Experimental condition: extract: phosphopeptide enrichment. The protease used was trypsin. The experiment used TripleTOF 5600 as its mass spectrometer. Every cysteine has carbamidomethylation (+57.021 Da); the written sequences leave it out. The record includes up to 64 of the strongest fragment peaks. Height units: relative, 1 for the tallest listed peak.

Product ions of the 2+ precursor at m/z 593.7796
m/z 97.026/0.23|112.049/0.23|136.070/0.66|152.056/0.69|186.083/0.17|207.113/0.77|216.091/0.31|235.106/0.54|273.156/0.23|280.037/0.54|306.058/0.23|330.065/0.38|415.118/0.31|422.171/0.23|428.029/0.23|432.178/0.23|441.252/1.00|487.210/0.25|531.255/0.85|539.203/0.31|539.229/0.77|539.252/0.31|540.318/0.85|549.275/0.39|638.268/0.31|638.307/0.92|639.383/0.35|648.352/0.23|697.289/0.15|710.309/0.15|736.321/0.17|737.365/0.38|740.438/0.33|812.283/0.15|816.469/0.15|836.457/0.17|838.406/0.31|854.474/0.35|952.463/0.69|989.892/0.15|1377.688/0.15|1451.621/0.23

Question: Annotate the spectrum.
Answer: a(2) 207.113, b(2) 235.106, y(3)-H3PO4 273.156, y(5)-H3PO4 441.252, b(5)-H2O 531.255, y(5) 539.229, y(6)-H3PO4 540.318, b(5) 549.275, y(6) 638.307, y(7)-H3PO4 639.383, b(6) 648.352, y(7) 737.365, y(8)-H3PO4 740.438, y(8) 838.406, y(9)-H3PO4 854.474, y(9) 952.463

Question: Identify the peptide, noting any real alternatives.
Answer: {"AYNTVVPAS(ph)GK": "confident, 99%"}